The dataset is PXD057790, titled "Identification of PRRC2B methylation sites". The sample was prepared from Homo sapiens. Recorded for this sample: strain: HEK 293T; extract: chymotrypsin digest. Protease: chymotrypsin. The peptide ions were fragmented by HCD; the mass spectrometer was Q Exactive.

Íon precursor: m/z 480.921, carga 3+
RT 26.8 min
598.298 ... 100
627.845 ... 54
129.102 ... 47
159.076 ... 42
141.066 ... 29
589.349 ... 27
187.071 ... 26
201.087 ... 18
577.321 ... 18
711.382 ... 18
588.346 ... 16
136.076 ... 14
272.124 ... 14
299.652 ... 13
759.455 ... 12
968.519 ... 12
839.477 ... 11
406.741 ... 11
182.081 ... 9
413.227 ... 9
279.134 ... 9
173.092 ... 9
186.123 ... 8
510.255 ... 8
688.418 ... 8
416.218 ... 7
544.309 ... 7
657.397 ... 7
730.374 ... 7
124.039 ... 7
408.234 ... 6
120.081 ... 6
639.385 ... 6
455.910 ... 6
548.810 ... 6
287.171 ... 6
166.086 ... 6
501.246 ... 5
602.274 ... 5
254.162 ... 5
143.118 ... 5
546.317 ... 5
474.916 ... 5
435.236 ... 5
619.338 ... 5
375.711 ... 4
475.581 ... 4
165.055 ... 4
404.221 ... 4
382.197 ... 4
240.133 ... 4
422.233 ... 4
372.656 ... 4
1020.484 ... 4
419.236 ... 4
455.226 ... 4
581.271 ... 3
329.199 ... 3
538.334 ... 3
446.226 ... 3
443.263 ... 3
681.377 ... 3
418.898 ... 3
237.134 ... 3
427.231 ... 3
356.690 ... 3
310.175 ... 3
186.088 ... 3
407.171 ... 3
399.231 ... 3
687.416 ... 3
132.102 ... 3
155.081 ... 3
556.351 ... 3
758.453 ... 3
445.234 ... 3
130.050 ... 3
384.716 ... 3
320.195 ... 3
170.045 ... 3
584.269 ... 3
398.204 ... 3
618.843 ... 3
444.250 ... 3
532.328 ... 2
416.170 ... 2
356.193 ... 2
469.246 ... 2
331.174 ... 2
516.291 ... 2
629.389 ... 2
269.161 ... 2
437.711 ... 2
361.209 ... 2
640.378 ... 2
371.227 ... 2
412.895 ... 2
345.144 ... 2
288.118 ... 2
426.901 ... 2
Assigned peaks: y1 +Y = 182.081; y3 +RY = 501.246; y4 +P = 598.298; y4++ = 299.652; y5 +L = 711.382; y5++ = 356.193; y6 +K = 839.477; y7 +E = 968.519; y9++ +GK = 577.321; y10++ +T = 627.845; y10+++ = 418.898; b2 +GE = 187.071; b3 +T = 288.118; b4 +G = 345.144; b6 +KE = 602.274; b7 +K = 730.374; b8++ +L = 422.233; b10++ +PR = 548.810; y4-NH3 = 581.271; y10-H2O++ = 618.843; y10-NH3++ = 619.338; b5-H2O = 455.226; b6-H2O = 584.269; b8-H2O++ = 413.227; a2 = 159.076; precursor-H2O+++ = 474.916; int. GK = 186.123; int. PR = 254.162; int. TGK-H2O = 269.161; int. TGK = 287.171; int. EKL = 371.227; int. GKEK = 443.263; Imm-Y = 136.076; y10+++ isotope = 419.236
Possible identities:
1) GETGKEKLPRYY | very high, 99%
Mods: none | Molecular formula: C65H101N17O20 | Calculated monoisotopic mass: 1439.7409 Da | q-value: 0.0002 | Organism: Homo sapiens | Precursor neutral mass: 1439.741 Da | Order taken from the database: G1-E2